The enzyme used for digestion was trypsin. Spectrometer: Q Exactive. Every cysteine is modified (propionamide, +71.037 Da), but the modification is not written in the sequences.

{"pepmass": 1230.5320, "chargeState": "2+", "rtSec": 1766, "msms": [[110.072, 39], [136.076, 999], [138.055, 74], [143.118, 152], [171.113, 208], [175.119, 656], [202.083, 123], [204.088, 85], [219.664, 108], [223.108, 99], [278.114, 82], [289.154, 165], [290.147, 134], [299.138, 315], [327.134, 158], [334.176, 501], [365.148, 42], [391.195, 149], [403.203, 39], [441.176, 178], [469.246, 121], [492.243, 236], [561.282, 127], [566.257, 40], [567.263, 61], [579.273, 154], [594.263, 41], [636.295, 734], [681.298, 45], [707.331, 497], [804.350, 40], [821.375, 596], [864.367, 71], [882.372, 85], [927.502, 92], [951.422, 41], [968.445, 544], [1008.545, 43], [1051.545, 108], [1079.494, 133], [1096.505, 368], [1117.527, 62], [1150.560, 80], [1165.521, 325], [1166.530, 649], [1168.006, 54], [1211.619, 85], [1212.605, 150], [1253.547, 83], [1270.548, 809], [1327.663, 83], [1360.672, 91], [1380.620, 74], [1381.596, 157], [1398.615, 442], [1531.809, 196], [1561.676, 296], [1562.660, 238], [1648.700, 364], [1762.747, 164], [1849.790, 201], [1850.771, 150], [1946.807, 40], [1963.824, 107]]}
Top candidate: AVYYNSNSYQCQFNAGSTTDR
Confidence in the match: 0.99
Not ruled out: none
Formula: C104H150N30O38S; Precursor error: +1.9 ppm
Marked peaks:
136.076	imm(Y)
143.118	a2
171.113	b2
175.119	y1
202.083	int(NS)
278.114	int(YN)
290.147	y2
299.138	int(YY-CO)
327.134	int(YY)
334.176	b3
365.148	int(YNS)
391.195	y3
441.176	int(YYN)
492.243	y4
579.273	y5
594.263	b5-NH3
636.295	y6
707.331	y7
804.350	y8-NH3
821.375	y8
882.372	b8-NH3
951.422	y9-NH3
968.445	y9
1096.505	y10
1270.548	y11
1381.596	y12-NH3
1398.615	y12
1561.676	y13
1648.700	y14
1762.747	y15
1849.790	y16
1946.807	y17-NH3
1963.824	y17